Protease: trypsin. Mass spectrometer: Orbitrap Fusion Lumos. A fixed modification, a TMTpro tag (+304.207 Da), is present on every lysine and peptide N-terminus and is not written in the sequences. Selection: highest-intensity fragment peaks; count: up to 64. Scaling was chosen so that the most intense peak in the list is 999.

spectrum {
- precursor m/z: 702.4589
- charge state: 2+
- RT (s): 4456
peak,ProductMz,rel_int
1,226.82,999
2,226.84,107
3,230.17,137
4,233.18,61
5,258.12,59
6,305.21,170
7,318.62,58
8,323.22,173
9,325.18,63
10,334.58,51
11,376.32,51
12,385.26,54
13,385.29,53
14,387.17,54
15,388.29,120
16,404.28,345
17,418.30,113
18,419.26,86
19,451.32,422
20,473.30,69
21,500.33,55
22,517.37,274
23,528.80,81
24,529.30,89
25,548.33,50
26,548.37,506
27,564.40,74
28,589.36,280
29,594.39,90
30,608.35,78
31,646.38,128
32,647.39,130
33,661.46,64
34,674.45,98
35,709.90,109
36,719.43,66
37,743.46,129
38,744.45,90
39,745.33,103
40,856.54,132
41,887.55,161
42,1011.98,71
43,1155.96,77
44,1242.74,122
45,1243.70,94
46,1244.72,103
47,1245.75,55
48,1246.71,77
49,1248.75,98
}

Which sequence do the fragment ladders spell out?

Precursor neutral mass is 1402.903 Da (m/z 702.4589, charge state 2+).

y ladder (C-terminus first), start = water + proton (19.018):
y1 451.32: +432.30 = K(+304.21)
y2 548.37: +97.05 = P
y3 661.46: +113.09 = L/I
y5 887.55: +226.09 = perhaps E + P (order unknown)
From the end of the y ladder to the whole peptide (MH+): 516.36 = perhaps L/I + V, after taking off the terminal +304.21 (order unknown)

Series: b; read from: N-terminus; start: a proton (1.007):
b1 404.28: +403.27 = V with the terminal +304.21
b2 517.37: +113.09 = L/I
b4 743.46: +226.09 = perhaps E + P (order unknown)
b5 856.54: +113.08 = L/I
Whole peptide (MH+, less water) minus the last b ion: 529.36 = perhaps K(+304.21) + P (order unknown)

The steps fix VL<226.09>LPK, where a mass stands for residues that they leave open. Each L may be isoleucine.

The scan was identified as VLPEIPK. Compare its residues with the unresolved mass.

226.09 = PE (calculated 226.095)
Calculated mass 1402.904 Da; observed 1402.903 Da.

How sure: confident, 98%
Ions assigned:
whole tag 305.21
b1 404.28
y1 451.32
b2 517.37
y2 548.37
y3 661.46
b4 743.46
b5 856.54
y5 887.55